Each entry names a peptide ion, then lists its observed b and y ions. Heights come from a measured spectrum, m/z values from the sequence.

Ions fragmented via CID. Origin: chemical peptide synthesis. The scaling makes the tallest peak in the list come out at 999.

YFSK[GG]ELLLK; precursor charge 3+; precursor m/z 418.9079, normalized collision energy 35
{147.113, 60} (y1);
{243.686, 70} (y4^2);
{260.197, 140} (y2);
{311.139, 320} (b2);
{320.658, 60} (b4^2);
{373.281, 390} (y3);
{385.179, 130} (b5^2);
{398.171, 60} (b3);
{429.276, 40} (y6^2);
{441.721, 110} (b6^2);
{472.792, 999} (y7^2);
{486.365, 240} (y4);
{498.263, 50} (b7^2);
{546.327, 260} (y8^2);
{554.805, 30} (b8^2);
{615.408, 160} (y5);
{640.309, 20} (b4);
{769.352, 40} (b5);
{882.436, 10} (b6);
{995.520, 20} (b7)

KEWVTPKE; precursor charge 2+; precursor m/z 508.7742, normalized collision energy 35
{148.060, 62} (y1);
{258.145, 208} (b2);
{276.155, 187} (y2);
{373.208, 978} (y3);
{380.205, 21} (y6^2);
{435.248, 125} (b7^2);
{444.224, 437} (b3);
{474.256, 603} (y4);
{543.293, 458} (b4);
{573.324, 166} (y5);
{644.340, 999} (b5);
{741.393, 187} (b6);
{759.404, 770} (y6);
{869.488, 354} (b7);
{888.446, 937} (y7)

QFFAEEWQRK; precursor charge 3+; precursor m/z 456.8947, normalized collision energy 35
{309.180, 182} (y4^2);
{373.701, 363} (y5^2);
{438.222, 454} (y6^2);
{473.741, 726} (y7^2);
{547.275, 999} (y8^2)

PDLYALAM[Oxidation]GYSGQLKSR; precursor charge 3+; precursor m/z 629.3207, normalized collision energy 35
{213.087, 190} (b2);
{262.151, 40} (y2);
{326.171, 200} (b3);
{344.709, 20} (y6^2);
{388.225, 30} (y7^2);
{390.246, 30} (y3);
{469.756, 20} (y8^2);
{489.234, 100} (b4);
{498.267, 90} (y9^2);
{503.330, 30} (y4);
{560.271, 100} (b5);
{571.785, 200} (y10^2);
{607.303, 799} (y11^2);
{663.845, 519} (y12^2);
{673.356, 110} (b6);
{688.410, 50} (y6);
{699.364, 999} (y13^2);
{744.393, 40} (b7);
{775.442, 90} (y7);
{780.896, 929} (y14^2);
{812.906, 20} (b15^2);
{837.438, 879} (y15^2);
{891.428, 20} (b8);
{894.951, 420} (y16^2);
{938.505, 20} (y8);
{948.450, 10} (b9);
{995.527, 40} (y9);
{1111.513, 10} (b10)

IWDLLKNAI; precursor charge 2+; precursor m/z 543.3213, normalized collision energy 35
{203.139, 50} (y2);
{300.171, 450} (b2);
{317.182, 160} (y3);
{393.740, 20} (y7^2);
{415.198, 250} (b3);
{442.255, 60} (b7^2);
{445.277, 330} (y4);
{477.774, 719} (b8^2);
{486.779, 180} (y8^2);
{528.282, 260} (b4);
{558.361, 260} (y5);
{641.366, 320} (b5);
{671.445, 180} (y6);
{769.461, 140} (b6);
{786.472, 999} (y7);
{883.504, 110} (b7);
{954.541, 529} (b8);
{972.551, 60} (y8)

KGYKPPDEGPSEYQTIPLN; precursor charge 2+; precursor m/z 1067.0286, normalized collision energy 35
{343.198, 110} (y3);
{456.282, 10} (y4);
{477.282, 140} (b4);
{685.388, 10} (y6);
{786.414, 130} (b7);
{788.868, 30} (b14^2);
{839.391, 50} (b15^2);
{848.451, 10} (y7);
{892.939, 10} (y16^2);
{895.933, 999} (b16^2);
{915.457, 100} (b8);
{944.460, 60} (b17^2);
{972.479, 30} (b9);
{977.494, 10} (y8);
{1001.002, 260} (b18^2);
{1002.981, 50} (y18^2);
{1218.600, 40} (y11);
{1285.606, 50} (b12);
{1347.643, 30} (y12);
{1448.669, 30} (b13);
{1576.728, 40} (b14);
{1656.775, 90} (y15);
{1677.776, 20} (b15);
{1790.859, 500} (b16)

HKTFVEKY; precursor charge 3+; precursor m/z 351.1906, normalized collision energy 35
{182.081, 624} (y1);
{184.108, 36} (b3^2);
{257.642, 339} (b4^2);
{266.161, 392} (b2);
{269.647, 250} (y4^2);
{307.176, 428} (b5^2);
{310.176, 214} (y2);
{343.181, 250} (y5^2);
{367.209, 89} (b3);
{371.698, 71} (b6^2);
{393.705, 54} (y6^2);
{435.745, 999} (b7^2);
{439.219, 660} (y3);
{457.753, 178} (y7^2);
{514.277, 89} (b4);
{538.287, 482} (y4);
{613.346, 89} (b5);
{685.356, 36} (y5);
{742.388, 214} (b6)

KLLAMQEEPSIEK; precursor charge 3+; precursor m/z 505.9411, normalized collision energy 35
{147.113, 10} (y1);
{242.186, 30} (b2);
{276.155, 50} (y2);
{279.178, 20} (b5^2);
{287.166, 260} (y5^2);
{343.207, 240} (b6^2);
{351.687, 20} (y6^2);
{355.270, 180} (b3);
{389.239, 30} (y3);
{407.728, 230} (b7^2);
{416.208, 60} (y7^2);
{426.307, 210} (b4);
{472.250, 919} (b8^2);
{476.271, 40} (y4);
{480.238, 150} (y8^2);
{520.776, 10} (b9^2);
{545.758, 50} (y9^2);
{557.348, 350} (b5);
{564.292, 20} (b10^2);
{573.324, 999} (y5);
{581.276, 110} (y10^2);
{620.834, 20} (b11^2);
{637.818, 40} (y11^2);
{685.407, 290} (b6);
{694.361, 20} (y12^2);
{702.367, 260} (y6);
{814.449, 90} (b7);
{831.409, 320} (y7);
{943.492, 80} (b8);
{959.468, 10} (y8)

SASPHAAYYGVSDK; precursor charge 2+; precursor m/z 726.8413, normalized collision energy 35
{262.140, 20} (y2);
{343.161, 40} (b4);
{349.172, 80} (y3);
{393.182, 20} (b8^2);
{448.240, 20} (y4);
{480.220, 50} (b5);
{505.262, 100} (y5);
{551.257, 120} (b6);
{552.759, 10} (b11^2);
{555.764, 480} (y10^2);
{596.275, 10} (b12^2);
{604.291, 999} (y11^2);
{622.294, 90} (b7);
{647.807, 210} (y12^2);
{668.325, 90} (y6);
{785.358, 60} (b8);
{831.388, 180} (y7);
{902.425, 400} (y8);
{948.421, 60} (b9);
{973.463, 390} (y9);
{1005.442, 40} (b10);
{1104.511, 130} (b11);
{1110.521, 110} (y10);
{1191.543, 40} (b12);
{1207.574, 130} (y11);
{1294.606, 20} (y12);
{1306.570, 80} (b13)

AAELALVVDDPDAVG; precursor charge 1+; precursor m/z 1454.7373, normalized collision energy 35
{569.329, 40} (b6);
{668.398, 130} (b7);
{767.466, 130} (b8);
{787.347, 40} (y8);
{882.493, 60} (b9);
{886.415, 20} (y9);
{997.520, 170} (b10);
{999.499, 20} (y10);
{1209.600, 20} (b12);
{1280.637, 380} (b13);
{1379.705, 999} (b14)

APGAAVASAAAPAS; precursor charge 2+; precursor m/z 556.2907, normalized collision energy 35
{169.097, 40} (b2);
{274.140, 599} (y3);
{345.177, 160} (y4);
{368.193, 10} (b5);
{416.214, 30} (y5);
{467.261, 110} (b6);
{487.251, 30} (y6);
{538.298, 539} (b7);
{574.283, 40} (y7);
{625.330, 30} (b8);
{645.320, 60} (y8);
{696.367, 40} (b9);
{744.389, 10} (y9);
{767.405, 240} (b10);
{815.426, 20} (y10);
{838.442, 999} (b11);
{886.463, 50} (y11);
{1006.532, 30} (b13)